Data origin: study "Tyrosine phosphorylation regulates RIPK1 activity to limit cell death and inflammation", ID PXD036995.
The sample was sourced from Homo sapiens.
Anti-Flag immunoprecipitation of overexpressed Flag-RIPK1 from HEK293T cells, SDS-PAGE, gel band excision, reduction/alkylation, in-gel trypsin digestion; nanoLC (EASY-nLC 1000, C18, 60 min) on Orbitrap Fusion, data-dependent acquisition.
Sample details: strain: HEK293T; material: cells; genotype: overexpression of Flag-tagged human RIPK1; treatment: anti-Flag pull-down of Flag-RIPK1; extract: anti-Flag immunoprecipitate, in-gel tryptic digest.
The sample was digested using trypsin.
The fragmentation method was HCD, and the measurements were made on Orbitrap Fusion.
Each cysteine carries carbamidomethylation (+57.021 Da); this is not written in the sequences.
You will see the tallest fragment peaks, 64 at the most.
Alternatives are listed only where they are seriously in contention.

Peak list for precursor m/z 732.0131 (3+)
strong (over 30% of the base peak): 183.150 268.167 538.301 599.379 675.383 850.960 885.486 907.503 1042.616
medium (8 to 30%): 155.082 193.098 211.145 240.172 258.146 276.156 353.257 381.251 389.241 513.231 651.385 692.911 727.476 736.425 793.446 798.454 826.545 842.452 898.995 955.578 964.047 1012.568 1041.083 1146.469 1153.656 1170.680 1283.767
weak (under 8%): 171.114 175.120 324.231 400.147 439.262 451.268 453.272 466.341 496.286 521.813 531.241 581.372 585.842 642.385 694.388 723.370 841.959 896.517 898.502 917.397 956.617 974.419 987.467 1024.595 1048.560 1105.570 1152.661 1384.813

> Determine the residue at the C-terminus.
Residue: arginine (R).

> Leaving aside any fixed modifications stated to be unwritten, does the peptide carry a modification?
Yes. Modification list: deamidation on N11.

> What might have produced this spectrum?
  GYGICHGTAGN[+0.9840]GYSFLSLYR (confidence 0.98)

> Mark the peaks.
y1 at 175.120, a2 at 193.098, y3 at 451.268, y4 at 538.301, y5 at 651.385, y6 at 798.454, y7 at 885.486, b9 at 917.397, b10 at 974.419, y18²⁺ at 987.467, y8 at 1048.560, y9 at 1105.570, b12 at 1146.469

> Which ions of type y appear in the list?
y1, y3, y4, y5, y6, y7, y8, y9 and y18.